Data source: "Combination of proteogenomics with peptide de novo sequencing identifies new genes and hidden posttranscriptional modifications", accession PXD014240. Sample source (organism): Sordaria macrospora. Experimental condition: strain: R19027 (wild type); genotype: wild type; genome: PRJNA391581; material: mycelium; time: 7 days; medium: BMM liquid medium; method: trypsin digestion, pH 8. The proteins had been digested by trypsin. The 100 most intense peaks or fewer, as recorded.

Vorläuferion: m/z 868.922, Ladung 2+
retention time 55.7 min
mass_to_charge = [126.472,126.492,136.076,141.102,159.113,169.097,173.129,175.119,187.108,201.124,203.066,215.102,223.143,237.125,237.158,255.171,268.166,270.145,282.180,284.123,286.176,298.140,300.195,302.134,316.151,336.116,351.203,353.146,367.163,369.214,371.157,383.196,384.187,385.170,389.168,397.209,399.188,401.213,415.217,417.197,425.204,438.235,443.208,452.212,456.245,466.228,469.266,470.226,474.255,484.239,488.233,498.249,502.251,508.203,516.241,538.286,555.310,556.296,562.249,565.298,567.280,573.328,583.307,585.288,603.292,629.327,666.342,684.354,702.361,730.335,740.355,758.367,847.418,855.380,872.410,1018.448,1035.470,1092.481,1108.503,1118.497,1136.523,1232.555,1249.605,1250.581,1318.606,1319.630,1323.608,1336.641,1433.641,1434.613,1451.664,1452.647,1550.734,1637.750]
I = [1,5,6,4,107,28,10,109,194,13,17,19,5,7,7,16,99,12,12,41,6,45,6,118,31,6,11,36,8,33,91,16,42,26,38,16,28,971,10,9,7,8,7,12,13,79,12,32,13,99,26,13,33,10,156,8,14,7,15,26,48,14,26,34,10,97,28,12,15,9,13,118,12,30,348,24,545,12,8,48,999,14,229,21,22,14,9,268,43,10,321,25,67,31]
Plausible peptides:
#1 VSVDSLTYNEIDPER: 0.99
Modified residues: none
Molecular formula: C74H117N19O29
Monoisotopic mass: 1735.8265 Da
Explained intensity: 80%
Bond coverage: 12 of 14
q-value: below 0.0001
Protein match: Translation initiation factor eIF2B subunit delta (SMACR_07037, A0A8S9A0Q3)
Location: 399-413
Neutral mass: 1735.829 Da
Order not shown by the fragments: D4-S5, P13-E14
Annotation: [(136.076, "immonium Y"), (159.113, "a2"), (169.097, "b2-H2O"), (173.129, "internal-SL-CO"), (175.119, "y1"), (187.108, "b2"), (201.124, "internal-SL"), (203.066, "internal-DS"), (215.102, "internal-VD"), (268.166, "b3-H2O"), (284.123, "internal-SVD-H2O"), (286.176, "b3"), (298.140, "internal-DSL-H2O"), (302.134, "internal-SVD"), (316.151, "internal-DSL"), (383.196, "b4-H2O"), (384.187, "y3-NH3"), (389.168, "internal-SVDS"), (401.213, "y3"), (415.217, "internal-VDSL"), (417.197, "internal-DSLT"), (470.226, "b5-H2O"), (488.233, "b5"), (508.203, "internal-TYNE"), (516.241, "y4"), (583.307, "b6-H2O"), (629.327, "y5"), (684.354, "b7-H2O"), (702.361, "b7"), (740.355, "y6-H2O"), (758.367, "y6"), (847.418, "b8-H2O"), (855.380, "y7-NH3"), (872.410, "y7"), (1018.448, "y8-NH3"), (1035.470, "y8"), (1136.523, "y9"), (1249.605, "y10"), (1318.606, "b12-H2O"), (1433.641, "y12-H2O"), (1451.664, "y12"), (1550.734, "y13"), (1637.750, "y14")]